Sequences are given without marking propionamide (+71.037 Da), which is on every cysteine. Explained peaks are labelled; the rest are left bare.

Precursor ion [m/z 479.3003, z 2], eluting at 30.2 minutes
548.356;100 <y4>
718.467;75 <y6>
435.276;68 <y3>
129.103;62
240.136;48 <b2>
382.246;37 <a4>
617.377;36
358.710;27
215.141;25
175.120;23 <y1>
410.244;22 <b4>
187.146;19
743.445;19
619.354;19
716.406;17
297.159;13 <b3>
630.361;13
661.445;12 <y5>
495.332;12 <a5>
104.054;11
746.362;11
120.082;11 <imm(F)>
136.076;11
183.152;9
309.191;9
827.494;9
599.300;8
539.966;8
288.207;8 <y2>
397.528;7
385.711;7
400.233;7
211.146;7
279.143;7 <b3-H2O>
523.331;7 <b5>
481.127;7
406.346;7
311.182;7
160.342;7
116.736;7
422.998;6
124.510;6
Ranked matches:
  [-17.0265]-QKGIIFIR	0.99
Formula: C46H76N12O10 | Theoretical neutral mass: 956.5807 Da | Explained intensity: 53% | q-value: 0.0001 | Observed mass: 956.586 Da | Order not shown by the fragments: Q1-K2

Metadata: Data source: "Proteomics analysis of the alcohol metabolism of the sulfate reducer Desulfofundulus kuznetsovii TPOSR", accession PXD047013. Taxon: Desulfofundulus sp. TPOSR. Conditions of this sample: strain: TPOSR (DSM 110707); genome: GCF_011393055.1; material: cells; treatment: lactate (20 mM) as electron donor; time: mid-exponential phase. The peptides result from digestion with trypsin. Spectra from Orbitrap Exploris 480, fragmentation method HCD.